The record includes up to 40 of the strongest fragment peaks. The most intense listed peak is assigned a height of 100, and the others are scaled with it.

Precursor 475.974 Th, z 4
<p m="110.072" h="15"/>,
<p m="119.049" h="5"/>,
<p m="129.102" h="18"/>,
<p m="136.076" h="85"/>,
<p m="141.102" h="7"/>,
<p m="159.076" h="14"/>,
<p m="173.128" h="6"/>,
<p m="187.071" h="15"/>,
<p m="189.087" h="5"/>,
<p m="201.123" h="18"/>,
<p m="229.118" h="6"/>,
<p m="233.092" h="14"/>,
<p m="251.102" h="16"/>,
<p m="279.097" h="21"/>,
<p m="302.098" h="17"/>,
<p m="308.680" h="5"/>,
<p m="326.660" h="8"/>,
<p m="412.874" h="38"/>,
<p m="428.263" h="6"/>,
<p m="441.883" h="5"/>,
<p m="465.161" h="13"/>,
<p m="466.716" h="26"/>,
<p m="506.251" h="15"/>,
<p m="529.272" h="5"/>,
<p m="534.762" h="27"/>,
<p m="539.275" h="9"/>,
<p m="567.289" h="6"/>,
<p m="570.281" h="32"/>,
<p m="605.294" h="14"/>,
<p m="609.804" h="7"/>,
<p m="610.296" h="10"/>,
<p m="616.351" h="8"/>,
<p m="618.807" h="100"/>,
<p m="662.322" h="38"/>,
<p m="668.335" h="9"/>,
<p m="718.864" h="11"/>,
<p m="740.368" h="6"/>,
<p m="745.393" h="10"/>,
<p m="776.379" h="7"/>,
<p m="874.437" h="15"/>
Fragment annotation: 616.351: y6, 308.680: y6^2, 745.393: y7 +E, 874.437: y8 +E, 506.251: y9^2 +H, 534.762: y10^2 +G, 570.281: y11^2 +A, 618.807: y12^2 +P, 412.874: y12^3, 662.322: y13^2 +S, 441.883: y13^3, 718.864: y14^2 +L, 776.379: y15^2 +D, 279.097: b2 +YD, 465.161: b4 +AD, 187.071: y2-NH3, 609.804: y12-H2O^2, 610.296: y12-NH3^2, 251.102: a2, 173.128: internal LS-CO, 201.123: internal LS, 229.118: internal DL, 302.098: internal DAD, 110.072: imm(H), 136.076: imm(Y)
Best hit: YDADLSPAGHEEAKRGGQ 99%
Modified residues: none; Chemical formula: C79H121N25O30; Matched intensity: 78%; Bonds covered: 11 of 17; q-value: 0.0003; Specificity: one end was not made by the enzyme; Residues the ladder does not order: Y1-D2, A13-Q18

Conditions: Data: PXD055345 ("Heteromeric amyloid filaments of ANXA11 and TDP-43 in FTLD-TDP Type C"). This one is from Homo sapiens. Recorded for this sample: material: prefrontal cortex, sarkosyl-insoluble filament extract; clinical group: FTLD-TDP type C; extract: sarkosyl-insoluble, chymotrypsin digest; fraction: 1. Digestion enzyme: chymotrypsin. Fragmentation: HCD; instrument: Q Exactive Plus.